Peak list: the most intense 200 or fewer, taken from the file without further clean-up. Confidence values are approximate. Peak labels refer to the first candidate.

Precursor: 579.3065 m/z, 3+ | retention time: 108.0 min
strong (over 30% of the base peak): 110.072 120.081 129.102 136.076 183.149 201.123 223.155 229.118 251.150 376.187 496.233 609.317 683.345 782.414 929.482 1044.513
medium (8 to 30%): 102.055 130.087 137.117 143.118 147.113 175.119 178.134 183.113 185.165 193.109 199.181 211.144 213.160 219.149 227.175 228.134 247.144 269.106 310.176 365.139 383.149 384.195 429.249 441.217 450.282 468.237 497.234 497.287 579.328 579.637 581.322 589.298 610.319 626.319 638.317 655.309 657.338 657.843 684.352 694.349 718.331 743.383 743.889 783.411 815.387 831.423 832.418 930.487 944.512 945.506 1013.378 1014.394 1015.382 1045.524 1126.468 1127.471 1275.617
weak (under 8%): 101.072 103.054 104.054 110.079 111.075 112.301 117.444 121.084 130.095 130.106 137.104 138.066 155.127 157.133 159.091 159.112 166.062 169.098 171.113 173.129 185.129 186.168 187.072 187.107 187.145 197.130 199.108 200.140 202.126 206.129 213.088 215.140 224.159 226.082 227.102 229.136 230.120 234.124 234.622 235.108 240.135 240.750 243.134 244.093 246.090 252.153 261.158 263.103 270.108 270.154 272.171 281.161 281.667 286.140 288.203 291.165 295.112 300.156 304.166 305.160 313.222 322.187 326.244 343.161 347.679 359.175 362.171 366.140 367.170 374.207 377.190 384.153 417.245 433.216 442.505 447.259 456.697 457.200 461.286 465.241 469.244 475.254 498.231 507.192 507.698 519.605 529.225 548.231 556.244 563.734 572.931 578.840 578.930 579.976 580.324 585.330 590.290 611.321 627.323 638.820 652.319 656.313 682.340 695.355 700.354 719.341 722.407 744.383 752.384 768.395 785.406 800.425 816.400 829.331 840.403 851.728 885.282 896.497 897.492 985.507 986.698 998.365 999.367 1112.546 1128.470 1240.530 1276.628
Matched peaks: {"147.113": "y_1", "310.176": "y_2", "441.217": "y_3", "556.244": "y_4", "655.309": "y_5", "768.395": "y_6", "896.497": "y_7", "1275.617": "y_10", "638.317": "y_10(2+)", "743.383": "y_12(2+)", "251.150": "b_2", "461.286": "b_4", "129.102": "y_1-18", "130.087": "y_1-17", "376.187": "y_6-17(2+)", "223.155": "a_2", "374.207": "internal PIY", "102.055": "imm E", "104.054": "imm M", "110.072": "imm H", "136.076": "imm Y", "111.075": "imm H M+1", "130.106": "y_1-18 M+1", "224.159": "a_2 M+1", "252.153": "b_2 M+1", "638.820": "y_10(2+) M+1", "656.313": "y_5 M+1", "743.889": "y_12(2+) M+1", "1276.628": "y_10 M+1"}
Candidate: HLPIYSEKIVDMYK
Chance of being right: 99%
Alternative assignments: none
Mods: none | Molecular formula: C81H126N18O22S | Precursor mass error: -2.2 ppm | Matched intensity: 24% | Source protein: Myosin-11 (MYH11, P35749) | Protein positions: 130-143 | Precursor neutral mass: 1734.898 Da | Order not fixed by the main ion series: H1-L2, P3-I4, Y5-E7

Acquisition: Species of origin: Homo sapiens. Protein cleavage by trypsin. Note that fragmentation was by HCD.